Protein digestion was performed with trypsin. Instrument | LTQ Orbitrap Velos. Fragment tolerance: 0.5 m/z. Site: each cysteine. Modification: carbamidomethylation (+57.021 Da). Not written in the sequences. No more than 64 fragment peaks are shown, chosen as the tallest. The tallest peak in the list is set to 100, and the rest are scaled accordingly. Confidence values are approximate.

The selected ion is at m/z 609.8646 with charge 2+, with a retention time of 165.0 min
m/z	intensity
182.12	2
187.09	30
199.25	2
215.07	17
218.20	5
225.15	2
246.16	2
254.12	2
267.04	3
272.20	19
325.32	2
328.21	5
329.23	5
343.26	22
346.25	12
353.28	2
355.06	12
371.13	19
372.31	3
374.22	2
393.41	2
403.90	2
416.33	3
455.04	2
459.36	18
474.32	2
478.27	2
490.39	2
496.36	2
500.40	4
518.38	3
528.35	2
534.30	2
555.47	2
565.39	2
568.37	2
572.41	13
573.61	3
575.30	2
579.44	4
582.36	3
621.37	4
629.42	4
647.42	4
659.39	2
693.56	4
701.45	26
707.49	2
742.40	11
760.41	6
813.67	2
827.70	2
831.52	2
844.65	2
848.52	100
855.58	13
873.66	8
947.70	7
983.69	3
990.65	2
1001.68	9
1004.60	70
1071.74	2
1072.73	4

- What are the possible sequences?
  TLGVFELLQAK
Certainty: 99%

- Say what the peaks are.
  848.52 = y7; 1004.60 = y9; 187.09 = a2; 701.45 = y6; 343.26 = a4; 371.13 = b4; 272.20 = b3; 459.36 = y4; 215.07 = b2; 572.41 = y5; 855.58 = b8-H2O; 346.25 = y3; 742.40 = b7-H2O; 1001.68 = b9; 873.66 = b8; 947.70 = y8; 760.41 = b7; 329.23 = y3-NH3; 218.20 = y2; 328.21 = y3-H2O; 500.40 = b5-H2O; 1072.73 = b10; 629.42 = b6-H2O; 647.42 = b6; 518.38 = b5; 372.31 = b4 isotope; 983.69 = b9-H2O; 353.28 = b4-H2O; 490.39 = a5

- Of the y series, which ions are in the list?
  y2, y3, y4, y5, y6, y7, y8 and y9.

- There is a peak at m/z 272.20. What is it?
  m/z 272.20 is b3: the first 3 residues (TLG), charge 1+.